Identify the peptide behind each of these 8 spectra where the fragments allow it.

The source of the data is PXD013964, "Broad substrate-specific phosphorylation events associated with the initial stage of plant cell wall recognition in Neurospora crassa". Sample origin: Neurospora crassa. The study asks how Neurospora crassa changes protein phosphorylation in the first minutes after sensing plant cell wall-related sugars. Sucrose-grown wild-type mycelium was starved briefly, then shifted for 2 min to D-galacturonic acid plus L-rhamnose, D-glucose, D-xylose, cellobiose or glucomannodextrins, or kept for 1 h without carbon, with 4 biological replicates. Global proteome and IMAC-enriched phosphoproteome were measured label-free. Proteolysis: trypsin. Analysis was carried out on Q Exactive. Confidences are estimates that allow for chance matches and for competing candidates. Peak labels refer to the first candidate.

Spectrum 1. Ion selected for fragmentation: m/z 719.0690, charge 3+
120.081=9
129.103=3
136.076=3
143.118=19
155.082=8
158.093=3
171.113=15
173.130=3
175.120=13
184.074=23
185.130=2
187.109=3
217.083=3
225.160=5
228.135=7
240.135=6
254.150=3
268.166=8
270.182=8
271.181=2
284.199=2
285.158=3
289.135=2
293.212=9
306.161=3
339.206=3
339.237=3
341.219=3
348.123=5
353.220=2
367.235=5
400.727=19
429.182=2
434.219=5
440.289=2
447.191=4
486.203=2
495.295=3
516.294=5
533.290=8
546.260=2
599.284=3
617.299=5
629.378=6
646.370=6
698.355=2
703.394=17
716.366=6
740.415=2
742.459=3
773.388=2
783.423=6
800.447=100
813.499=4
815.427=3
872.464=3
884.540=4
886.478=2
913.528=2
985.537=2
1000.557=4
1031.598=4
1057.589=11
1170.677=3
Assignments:
y1 175.120
y2 306.161
y3 434.219
y4 533.290
y5 646.370
y6 703.394
y7 800.447
y7++ 400.727
y8 913.528
y9 1000.557
y10 1057.589
y11 1170.677
b2 171.113
b3 270.182
b6 617.299
b7 716.366
b8 815.427
b9 872.464
b10 985.537
y1-NH3 158.093
y2-NH3 289.135
y7-NH3 783.423
b4-H2O 339.206
b6-H2O 599.284
b7-H2O 698.355
a2 143.118
int(PG) 155.082
int(VS) 187.109
int(SE) 217.083
int(VQ) 228.135
int(IPG) 268.166
int(GLL) 284.199
int(LVQ) 341.219
int(SEM) 348.123
int(PGLV) 367.235
int(VSEM) 447.191
int(PGLVQ) 495.295
Ranked matches:
1. GLVSEMVVGLLGSIPGLVQMR (99%)
Chemical formula: C95H167N25O27S2; Calculated monoisotopic mass: 2154.1905 Da; Error: -2.5 ppm; Residues the ladder does not order: G1-L2, S4-M6

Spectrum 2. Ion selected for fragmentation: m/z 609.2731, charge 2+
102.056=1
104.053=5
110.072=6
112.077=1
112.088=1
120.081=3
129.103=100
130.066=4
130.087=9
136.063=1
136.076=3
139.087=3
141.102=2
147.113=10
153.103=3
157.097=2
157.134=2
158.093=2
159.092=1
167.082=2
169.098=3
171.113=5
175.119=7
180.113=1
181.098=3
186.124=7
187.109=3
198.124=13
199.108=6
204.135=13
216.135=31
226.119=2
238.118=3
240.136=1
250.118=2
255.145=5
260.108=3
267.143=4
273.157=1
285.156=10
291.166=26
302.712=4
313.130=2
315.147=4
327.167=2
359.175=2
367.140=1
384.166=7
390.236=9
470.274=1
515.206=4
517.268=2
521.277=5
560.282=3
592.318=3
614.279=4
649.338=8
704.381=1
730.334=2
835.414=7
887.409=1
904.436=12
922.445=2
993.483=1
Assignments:
y1 147.113
y2 204.135
y3 291.166
y4 390.236
y5 521.277
y6 592.318
y7 649.338
y8 835.414
b2 216.135
y1-H2O 129.103
y1-NH3 130.087
y2-H2O 186.124
y2-NH3 187.109
y3-H2O 273.157
y9-H3PO4 904.436
b2-H2O 198.124
b2-NH3 199.108
b3-H3PO4 285.156
b7-H3PO4 730.334
precursor-H3PO4++ 560.282
int(GAM) 260.108
int(WGA) 315.147
int(GAMV) 359.175
imm M 104.053
imm W 159.092
Ranked matches:
1. SKS(ph)WGAMVSGK (90%)
2. S(ph)KSWGAMVSGK (10%)
These differ only in where the modification sits.
Chemical formula: C49H81N14O18PS; Calculated monoisotopic mass: 1216.5312 Da; Error: +0.4 ppm; Residues the ladder does not order: S1-K2

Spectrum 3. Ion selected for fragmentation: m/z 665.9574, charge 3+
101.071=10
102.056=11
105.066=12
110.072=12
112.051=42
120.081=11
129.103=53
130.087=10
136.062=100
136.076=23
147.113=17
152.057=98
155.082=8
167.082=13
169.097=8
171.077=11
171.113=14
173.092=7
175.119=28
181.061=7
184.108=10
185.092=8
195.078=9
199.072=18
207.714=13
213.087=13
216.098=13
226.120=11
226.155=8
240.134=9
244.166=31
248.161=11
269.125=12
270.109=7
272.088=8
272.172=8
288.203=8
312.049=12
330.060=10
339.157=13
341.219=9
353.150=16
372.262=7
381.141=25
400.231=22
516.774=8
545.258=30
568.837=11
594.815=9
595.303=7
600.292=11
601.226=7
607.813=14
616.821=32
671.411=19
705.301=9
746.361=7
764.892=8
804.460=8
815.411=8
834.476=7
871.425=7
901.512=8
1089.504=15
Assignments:
y1 147.113
y2 248.161
y10 1089.504
y10++ 545.258
b2 216.098
y1-H2O 129.103
y1-NH3 130.087
b2-NH3 199.072
imm Q 101.071
imm E 102.056
Ranked matches:
1. SQS(ph)AAGIPDPGDEEKGETK (60%)

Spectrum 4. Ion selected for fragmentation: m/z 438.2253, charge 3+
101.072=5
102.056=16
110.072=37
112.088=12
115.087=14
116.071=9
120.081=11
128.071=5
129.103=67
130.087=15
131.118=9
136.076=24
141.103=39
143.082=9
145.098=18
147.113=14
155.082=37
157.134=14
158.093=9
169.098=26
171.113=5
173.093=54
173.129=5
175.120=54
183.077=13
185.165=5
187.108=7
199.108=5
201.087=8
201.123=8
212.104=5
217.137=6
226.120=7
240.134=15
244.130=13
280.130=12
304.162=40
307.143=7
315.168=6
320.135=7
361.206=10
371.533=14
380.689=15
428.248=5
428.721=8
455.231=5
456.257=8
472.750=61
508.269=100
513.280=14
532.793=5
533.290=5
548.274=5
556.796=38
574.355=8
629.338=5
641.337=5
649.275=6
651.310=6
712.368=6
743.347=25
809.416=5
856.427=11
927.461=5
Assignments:
y1 175.120
y2 304.162
y6++ 380.689
y8++ 472.750
y9++ 508.269
y10++ 556.796
y10+++ 371.533
b2 201.087
y1-NH3 158.093
y6-NH3 743.347
y7-NH3 856.427
y7-NH3++ 428.721
y8-NH3 927.461
b2-H2O 183.077
b3-H2O 280.130
a1 102.056
a2 173.093
int(AA-CO) 115.087
int(AP-CO) 141.103
int(AA) 143.082
int(AP) 169.098
int(LG) 171.113
int(APA) 240.134
imm R-NH3 112.088
Ranked matches:
1. EAPAALGNREER (99%)
Chemical formula: C53H89N19O20; Calculated monoisotopic mass: 1311.6531 Da; Error: +0.7 ppm; Residues the ladder does not order: E1-A2, A5-L6, G7-E10

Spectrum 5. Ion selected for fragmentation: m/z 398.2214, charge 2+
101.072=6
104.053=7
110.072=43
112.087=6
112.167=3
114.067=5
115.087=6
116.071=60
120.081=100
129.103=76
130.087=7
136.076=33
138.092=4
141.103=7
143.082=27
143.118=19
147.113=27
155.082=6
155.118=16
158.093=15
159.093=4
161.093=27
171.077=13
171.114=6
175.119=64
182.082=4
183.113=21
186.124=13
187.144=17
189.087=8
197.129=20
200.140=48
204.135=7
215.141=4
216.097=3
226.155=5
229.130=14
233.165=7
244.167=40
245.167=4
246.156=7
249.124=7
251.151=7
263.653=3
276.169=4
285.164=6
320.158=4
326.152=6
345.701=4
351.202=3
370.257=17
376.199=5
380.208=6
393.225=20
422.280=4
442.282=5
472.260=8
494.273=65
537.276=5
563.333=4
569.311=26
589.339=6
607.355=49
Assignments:
y1 175.119
y2 246.156
y3 393.225
y4 494.273
y5 607.355
b2 189.087
y1-NH3 158.093
y2-NH3 229.130
y3-NH3 376.199
y6-H2O++ 345.701
b2-H2O 171.077
a2 161.093
int(TFA) 320.158
imm R-NH3 112.087
imm F 120.081
Ranked matches:
1. STLTFAR (99%)
Chemical formula: C35H58N10O11; Calculated monoisotopic mass: 794.4287 Da; Error: -0.5 ppm; Residues the ladder does not order: S1-T2

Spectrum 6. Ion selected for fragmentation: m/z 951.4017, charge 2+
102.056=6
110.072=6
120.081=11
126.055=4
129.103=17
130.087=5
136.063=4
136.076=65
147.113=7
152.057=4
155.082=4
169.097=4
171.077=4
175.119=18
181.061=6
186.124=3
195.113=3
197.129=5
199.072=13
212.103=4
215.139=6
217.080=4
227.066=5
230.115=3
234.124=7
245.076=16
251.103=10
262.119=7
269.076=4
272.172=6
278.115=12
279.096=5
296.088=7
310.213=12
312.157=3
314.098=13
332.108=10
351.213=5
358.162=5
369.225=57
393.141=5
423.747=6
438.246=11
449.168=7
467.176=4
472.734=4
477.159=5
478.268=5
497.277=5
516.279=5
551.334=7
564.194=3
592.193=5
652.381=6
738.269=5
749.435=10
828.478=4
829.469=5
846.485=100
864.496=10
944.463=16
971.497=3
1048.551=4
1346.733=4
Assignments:
y1 175.119
y2 272.172
y3 369.225
y8 944.463
y8++ 472.734
b2 217.080
b3 332.108
y3-H2O 351.213
y4-H3PO4 438.246
y5-H3PO4 551.334
y6-H3PO4 652.381
y7-H3PO4 749.435
y8-H3PO4 846.485
y8-H3PO4++ 423.747
y10-H3PO4 1048.551
b2-H2O 199.072
b3-H2O 314.098
b4-H2O 477.159
b5-NH3 592.193
b6-H2O 738.269
a1 102.056
int(PP) 195.113
int(TL-H2O) 197.129
int(TL) 215.139
int(NF-CO) 234.124
int(DY-CO) 251.103
int(NF) 262.119
int(YN) 278.115
int(DY) 279.096
int(DYN) 393.141
imm F 120.081
imm Y 136.076
Ranked matches:
1. ESDYNFSDPPTLS(ph)PPR (99%)
Chemical formula: C80H117N20O32P; Calculated monoisotopic mass: 1900.7880 Da; Error: +0.4 ppm; Residues the ladder does not order: E1-S2, Y4-D8, P9-S13

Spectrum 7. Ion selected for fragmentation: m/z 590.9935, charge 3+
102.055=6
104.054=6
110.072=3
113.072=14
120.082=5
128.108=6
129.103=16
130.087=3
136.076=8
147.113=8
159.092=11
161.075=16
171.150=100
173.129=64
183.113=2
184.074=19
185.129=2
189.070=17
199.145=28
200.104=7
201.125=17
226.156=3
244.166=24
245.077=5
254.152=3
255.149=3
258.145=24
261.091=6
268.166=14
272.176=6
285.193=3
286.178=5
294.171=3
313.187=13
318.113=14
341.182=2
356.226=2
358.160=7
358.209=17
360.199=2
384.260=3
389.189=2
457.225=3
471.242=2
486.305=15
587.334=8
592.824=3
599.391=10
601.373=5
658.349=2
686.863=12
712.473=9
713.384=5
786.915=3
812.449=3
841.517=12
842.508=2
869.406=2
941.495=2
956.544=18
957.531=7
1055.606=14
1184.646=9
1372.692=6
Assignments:
y1 147.113
y2 244.166
y3 358.209
y4 486.305
y5 599.391
y6 712.473
y7 841.517
y8 956.544
y9 1055.606
y10 1184.646
y10++ 592.824
y11++ 658.349
y12++ 686.863
y14++ 786.915
b2 199.145
b3 286.178
y1-H2O 129.103
y1-NH3 130.087
y2-H2O 226.156
y3-NH3 341.182
b3-H2O 268.166
a2 171.150
int(GM-CO) 161.075
int(SI-CO) 173.129
int(SI-H2O) 183.113
int(GM) 189.070
int(SI) 201.125
int(DE) 245.077
int(SIG) 258.145
int(ME) 261.091
int(GME) 318.113
int(DEL) 358.160
int(SIGM) 389.189
int(DELL) 471.242
imm E 102.055
imm M 104.054
Ranked matches:
1. VVSIGMEVDELLKNPK (99%)
Chemical formula: C78H135N19O25S; Calculated monoisotopic mass: 1769.9597 Da; Error: -0.6 ppm; Residues the ladder does not order: none

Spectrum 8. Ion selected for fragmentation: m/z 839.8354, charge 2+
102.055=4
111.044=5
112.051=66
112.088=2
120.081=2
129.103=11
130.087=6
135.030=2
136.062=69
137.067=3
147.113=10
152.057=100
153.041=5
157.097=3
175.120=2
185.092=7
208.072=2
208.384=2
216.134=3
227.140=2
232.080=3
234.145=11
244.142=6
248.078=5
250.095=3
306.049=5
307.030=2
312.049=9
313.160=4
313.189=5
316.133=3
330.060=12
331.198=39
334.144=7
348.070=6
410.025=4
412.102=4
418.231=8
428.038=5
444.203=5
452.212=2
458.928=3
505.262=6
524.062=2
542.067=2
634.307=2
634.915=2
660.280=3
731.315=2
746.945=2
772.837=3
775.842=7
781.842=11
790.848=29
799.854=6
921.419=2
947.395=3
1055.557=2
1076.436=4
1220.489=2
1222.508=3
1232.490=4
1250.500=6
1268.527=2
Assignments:
y1 147.113
y2 234.145
y3 331.198
y4 418.231
y5 505.262
y6 634.307
y9 921.419
y12 1268.527
b2 244.142
y1-H2O 129.103
y1-NH3 130.087
y2-H2O 216.134
y3-H2O 313.189
y9-H2O++ 452.212
b3-H3PO4 313.160
b4-H3PO4 444.203
b6-H3PO4 660.280
b7-H3PO4 731.315
b9-H3PO4 947.395
b10-H3PO4 1076.436
b12-H3PO4 1250.500
precursor-H3PO4++ 790.848
imm E 102.055
imm R-NH3 112.088
Ranked matches:
1. RSS(ph)MSEASEESSPSK (85%)
2. RS(ph)SMSEASEESSPSK (10%)
These differ only in where the modification sits.
Chemical formula: C61H104N19O32PS; Calculated monoisotopic mass: 1677.6553 Da; Error: +0.6 ppm; Residues the ladder does not order: R1-S2, M4-E6, A7-E9